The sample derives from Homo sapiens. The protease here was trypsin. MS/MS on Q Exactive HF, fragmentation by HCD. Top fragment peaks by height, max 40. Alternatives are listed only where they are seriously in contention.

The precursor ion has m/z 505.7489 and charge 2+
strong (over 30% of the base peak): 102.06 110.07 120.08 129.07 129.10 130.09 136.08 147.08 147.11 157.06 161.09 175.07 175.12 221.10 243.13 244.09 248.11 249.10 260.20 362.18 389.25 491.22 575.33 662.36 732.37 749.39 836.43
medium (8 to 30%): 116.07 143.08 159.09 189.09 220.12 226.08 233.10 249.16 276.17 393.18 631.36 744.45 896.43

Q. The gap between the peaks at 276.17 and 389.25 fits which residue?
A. Here the gap is 113.08, a match for leucine or isoleucine (L/I) with its residue mass of 113.08.

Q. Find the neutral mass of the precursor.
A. Multiplying (m/z − 1.00728) by 2 gives a neutral mass of 1009.483 Da.

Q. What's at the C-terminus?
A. That is arginine (R).

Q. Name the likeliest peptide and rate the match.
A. SSSSSWLTR, probability 99%

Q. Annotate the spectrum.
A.
  147.08 a2
  157.06 b2-H2O
  159.09 imm. W
  175.07 b2
  175.12 y1
  244.09 b3-H2O
  276.17 y2
  389.25 y3
  575.33 y4
  662.36 y5
  732.37 y6-NH3
  749.39 y6
  836.43 y7

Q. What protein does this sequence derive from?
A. Emerin (EMD, P50402), residues 195 to 203.

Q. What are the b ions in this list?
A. b2.